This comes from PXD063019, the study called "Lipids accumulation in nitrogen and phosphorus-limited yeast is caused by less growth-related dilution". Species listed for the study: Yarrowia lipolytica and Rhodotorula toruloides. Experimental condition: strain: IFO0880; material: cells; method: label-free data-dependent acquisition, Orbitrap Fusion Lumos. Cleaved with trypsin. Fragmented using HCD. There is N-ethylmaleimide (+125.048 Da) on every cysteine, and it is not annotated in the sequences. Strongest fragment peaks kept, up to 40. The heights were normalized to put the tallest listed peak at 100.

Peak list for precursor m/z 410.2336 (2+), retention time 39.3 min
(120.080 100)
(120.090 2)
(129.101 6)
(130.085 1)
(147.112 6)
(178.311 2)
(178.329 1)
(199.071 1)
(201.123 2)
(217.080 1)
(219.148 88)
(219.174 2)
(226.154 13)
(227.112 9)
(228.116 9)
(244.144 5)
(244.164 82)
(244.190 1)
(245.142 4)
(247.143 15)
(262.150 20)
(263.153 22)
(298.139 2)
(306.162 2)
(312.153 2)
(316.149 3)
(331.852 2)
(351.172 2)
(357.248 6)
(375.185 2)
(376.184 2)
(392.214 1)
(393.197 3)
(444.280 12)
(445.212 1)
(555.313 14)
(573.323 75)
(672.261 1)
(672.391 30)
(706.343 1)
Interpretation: FVESLPK (confident)
Modifications: none; Elemental formula: C39H62N8O11; Precursor error: -1.4 ppm; Intensity explained: 83%; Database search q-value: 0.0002
Peak labels:
- 120.080: immonium F
- 129.101: y1-H2O+
- 130.085: y1-NH3+
- 147.112: y1+
- 199.071: internal-ES-H2O
- 201.123: internal-SL
- 217.080: internal-ES
- 219.148: a2+
- 226.154: y2-H2O+
- 244.164: y2+
- 247.143: b2+
- 298.139: internal-VES-H2O
- 316.149: internal-VES
- 357.248: y3+
- 376.184: b3+
- 444.280: y4+
- 555.313: y5-H2O+
- 573.323: y5+
- 672.391: y6+